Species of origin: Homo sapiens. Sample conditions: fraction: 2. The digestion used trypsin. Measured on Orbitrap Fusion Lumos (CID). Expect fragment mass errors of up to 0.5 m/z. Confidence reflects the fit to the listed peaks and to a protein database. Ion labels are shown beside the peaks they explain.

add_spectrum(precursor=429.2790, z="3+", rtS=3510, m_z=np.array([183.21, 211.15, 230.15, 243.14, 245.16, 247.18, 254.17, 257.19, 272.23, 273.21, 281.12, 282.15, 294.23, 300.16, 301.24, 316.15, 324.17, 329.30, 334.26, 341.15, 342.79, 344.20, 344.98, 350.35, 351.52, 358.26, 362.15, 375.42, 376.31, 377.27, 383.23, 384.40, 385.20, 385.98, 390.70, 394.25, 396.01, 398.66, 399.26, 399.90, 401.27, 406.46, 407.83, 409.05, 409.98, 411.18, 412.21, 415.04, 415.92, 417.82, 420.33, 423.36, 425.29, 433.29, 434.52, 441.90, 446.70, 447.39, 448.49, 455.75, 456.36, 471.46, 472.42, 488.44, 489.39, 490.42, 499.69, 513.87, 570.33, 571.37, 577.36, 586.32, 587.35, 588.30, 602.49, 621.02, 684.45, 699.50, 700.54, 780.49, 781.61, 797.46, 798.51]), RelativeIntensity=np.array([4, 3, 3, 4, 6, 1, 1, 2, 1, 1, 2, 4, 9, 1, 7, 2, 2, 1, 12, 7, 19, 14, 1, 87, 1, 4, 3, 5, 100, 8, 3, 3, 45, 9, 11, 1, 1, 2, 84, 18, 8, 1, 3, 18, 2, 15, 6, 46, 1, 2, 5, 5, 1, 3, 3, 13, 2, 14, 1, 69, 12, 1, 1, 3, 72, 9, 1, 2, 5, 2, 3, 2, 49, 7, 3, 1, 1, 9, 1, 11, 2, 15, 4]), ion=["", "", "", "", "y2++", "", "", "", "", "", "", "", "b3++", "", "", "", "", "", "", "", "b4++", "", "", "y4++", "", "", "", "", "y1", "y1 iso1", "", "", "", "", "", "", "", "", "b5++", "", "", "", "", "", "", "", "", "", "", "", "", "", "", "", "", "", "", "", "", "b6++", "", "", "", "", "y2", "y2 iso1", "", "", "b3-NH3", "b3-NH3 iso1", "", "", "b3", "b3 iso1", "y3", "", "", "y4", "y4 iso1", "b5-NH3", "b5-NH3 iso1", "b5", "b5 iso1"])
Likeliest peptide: [TMT6plex]-QQTPILK[TMT6plex] (0.35); alternatively [TMT6plex]-QQTIPLK[TMT6plex] (0.35)
These differ by one swap of neighbours.